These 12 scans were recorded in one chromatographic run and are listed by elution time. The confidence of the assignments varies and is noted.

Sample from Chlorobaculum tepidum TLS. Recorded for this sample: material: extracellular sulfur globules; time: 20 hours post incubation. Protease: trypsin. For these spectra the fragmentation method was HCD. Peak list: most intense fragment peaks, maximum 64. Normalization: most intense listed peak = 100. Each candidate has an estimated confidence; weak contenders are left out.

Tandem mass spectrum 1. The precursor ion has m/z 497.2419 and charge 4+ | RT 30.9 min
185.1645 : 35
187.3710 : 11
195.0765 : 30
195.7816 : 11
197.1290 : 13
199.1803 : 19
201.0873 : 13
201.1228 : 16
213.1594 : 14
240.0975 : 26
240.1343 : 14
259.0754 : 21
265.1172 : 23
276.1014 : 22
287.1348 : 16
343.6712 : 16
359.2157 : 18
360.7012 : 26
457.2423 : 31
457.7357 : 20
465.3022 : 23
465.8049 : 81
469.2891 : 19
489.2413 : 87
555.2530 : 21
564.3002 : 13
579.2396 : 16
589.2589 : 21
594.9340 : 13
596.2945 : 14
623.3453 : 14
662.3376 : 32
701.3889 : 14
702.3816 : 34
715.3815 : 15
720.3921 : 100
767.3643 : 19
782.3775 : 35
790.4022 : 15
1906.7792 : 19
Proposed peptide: not identified
Observed mass: 1984.938 Da

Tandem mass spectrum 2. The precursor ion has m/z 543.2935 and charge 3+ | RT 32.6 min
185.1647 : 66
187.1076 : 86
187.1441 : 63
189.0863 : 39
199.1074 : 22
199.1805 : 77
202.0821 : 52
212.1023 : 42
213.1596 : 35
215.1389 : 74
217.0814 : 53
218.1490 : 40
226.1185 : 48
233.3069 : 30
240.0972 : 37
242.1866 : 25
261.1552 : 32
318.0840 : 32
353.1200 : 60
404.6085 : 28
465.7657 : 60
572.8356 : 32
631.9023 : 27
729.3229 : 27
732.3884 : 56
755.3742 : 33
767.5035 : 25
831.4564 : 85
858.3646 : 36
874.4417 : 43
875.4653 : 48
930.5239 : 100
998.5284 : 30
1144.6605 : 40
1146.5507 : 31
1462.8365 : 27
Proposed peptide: no confident match
Observed mass: 1626.859 Da

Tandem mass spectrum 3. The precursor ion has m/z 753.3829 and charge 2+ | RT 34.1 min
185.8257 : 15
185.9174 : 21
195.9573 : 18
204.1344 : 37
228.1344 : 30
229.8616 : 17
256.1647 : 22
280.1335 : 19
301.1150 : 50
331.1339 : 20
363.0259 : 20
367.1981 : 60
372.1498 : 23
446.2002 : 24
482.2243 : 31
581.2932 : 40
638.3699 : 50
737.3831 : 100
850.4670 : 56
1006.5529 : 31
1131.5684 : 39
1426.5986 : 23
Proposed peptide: no confident match
Observed mass: 1504.751 Da

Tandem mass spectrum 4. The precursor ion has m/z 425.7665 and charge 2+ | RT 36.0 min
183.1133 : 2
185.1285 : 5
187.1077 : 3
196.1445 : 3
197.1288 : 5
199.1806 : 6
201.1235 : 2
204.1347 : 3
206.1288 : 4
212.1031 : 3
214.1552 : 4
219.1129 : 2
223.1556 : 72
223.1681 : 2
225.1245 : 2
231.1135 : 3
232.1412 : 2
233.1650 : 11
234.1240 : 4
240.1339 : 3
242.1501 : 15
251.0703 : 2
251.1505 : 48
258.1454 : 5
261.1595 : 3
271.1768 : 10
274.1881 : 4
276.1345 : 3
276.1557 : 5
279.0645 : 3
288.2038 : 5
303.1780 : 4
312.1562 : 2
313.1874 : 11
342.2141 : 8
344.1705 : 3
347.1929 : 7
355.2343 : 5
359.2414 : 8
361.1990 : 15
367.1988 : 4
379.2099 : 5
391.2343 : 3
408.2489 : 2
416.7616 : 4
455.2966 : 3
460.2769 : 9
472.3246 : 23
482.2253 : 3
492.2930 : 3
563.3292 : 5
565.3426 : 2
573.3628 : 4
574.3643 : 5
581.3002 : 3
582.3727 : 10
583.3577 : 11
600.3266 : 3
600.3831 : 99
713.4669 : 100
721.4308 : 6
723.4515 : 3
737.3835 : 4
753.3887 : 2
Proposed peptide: not identified
Observed mass: 849.518 Da

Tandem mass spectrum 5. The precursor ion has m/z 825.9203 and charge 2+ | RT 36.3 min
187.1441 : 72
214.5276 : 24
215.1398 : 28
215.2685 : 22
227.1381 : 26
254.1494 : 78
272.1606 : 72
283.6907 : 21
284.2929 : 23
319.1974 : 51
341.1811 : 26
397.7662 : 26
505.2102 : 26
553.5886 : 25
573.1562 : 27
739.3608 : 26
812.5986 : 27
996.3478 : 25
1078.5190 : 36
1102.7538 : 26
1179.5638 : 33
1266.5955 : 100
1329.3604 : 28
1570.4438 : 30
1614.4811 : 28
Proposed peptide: no reliable match
Observed mass: 1649.826 Da

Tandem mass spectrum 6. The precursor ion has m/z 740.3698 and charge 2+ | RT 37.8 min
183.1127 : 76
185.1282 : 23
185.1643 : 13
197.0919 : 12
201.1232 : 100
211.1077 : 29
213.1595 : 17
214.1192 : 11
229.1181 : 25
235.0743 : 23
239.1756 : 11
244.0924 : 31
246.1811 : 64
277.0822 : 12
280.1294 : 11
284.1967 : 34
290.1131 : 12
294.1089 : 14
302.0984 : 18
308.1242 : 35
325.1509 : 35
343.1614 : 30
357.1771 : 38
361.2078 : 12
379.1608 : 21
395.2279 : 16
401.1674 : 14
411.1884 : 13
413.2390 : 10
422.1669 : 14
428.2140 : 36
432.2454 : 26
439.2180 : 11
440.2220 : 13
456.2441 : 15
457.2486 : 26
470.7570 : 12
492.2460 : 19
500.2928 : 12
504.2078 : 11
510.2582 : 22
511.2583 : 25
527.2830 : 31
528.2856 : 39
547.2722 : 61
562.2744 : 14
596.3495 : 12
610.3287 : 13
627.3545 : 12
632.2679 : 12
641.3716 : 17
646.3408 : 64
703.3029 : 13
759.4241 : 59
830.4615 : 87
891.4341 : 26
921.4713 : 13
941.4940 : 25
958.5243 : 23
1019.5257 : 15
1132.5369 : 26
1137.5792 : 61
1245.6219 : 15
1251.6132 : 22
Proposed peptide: none found
Observed mass: 1478.725 Da

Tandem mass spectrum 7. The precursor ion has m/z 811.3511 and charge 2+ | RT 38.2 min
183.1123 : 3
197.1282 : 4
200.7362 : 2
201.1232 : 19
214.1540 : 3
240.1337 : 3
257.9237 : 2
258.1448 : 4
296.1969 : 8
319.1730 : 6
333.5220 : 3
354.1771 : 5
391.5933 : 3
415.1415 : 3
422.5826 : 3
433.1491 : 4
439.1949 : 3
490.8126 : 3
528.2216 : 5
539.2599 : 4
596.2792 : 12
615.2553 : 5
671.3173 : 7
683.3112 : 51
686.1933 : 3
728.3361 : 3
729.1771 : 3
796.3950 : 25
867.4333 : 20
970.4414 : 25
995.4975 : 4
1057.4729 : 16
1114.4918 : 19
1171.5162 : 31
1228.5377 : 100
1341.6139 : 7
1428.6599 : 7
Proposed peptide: no confident match
Observed mass: 1620.688 Da

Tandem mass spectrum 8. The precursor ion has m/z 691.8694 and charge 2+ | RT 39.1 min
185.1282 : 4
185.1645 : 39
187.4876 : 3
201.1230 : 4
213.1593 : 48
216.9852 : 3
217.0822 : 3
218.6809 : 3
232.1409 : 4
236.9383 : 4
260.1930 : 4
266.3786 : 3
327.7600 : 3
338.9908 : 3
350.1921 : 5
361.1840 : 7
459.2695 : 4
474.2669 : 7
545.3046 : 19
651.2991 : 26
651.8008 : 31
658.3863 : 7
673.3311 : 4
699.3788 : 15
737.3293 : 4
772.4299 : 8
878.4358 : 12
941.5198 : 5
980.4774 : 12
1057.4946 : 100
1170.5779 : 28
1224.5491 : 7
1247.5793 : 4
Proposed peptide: unidentified
Observed mass: 1381.724 Da

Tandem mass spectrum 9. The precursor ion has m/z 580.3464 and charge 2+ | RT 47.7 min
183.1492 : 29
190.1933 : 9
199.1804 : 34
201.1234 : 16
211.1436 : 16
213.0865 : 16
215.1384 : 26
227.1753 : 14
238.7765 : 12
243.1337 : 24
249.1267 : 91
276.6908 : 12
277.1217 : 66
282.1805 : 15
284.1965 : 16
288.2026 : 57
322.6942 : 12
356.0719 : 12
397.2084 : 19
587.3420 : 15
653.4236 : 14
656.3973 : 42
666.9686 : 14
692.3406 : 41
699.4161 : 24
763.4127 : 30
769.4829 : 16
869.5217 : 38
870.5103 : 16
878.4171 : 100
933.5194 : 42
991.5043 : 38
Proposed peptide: ILGLGLAM(+15.99)LSR (prob. 0.50); else something else (prob. 0.50)
Observed mass: 1158.678 Da
Ion assignments: 933.5194 y9, 869.5217 y9-CH4SO, 199.1804 a2, 763.4127 y7, 699.4161 y7-CH4SO, 284.1965 b3, 227.1753 b2

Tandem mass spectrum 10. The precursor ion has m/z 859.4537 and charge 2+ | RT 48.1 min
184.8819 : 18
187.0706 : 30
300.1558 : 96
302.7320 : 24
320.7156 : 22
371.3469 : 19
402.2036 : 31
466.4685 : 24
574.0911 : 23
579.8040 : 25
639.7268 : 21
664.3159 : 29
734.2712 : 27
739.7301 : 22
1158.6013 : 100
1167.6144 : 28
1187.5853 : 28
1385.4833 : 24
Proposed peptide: unidentified
Observed mass: 1716.893 Da

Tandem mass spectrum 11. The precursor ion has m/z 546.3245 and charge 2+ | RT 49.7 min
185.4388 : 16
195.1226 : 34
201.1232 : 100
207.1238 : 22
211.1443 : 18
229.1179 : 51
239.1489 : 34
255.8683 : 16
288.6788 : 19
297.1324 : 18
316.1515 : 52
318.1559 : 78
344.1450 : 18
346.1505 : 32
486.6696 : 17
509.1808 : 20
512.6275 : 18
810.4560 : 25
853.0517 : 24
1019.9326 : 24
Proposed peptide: unassigned
Observed mass: 1090.634 Da

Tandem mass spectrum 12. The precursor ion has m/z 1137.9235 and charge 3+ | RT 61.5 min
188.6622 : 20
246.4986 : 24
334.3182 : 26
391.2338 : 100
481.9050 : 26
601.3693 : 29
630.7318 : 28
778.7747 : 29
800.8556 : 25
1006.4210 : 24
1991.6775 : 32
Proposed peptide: DALGDM(+15.99)IESIQGAAGLVVEAIQQGPM(+15.99)ALPIPFK (prob. 0.60); else something else (prob. 0.40)
Observed mass: 3410.749 Da
Ion assignments: 391.2338 y3, 601.3693 y5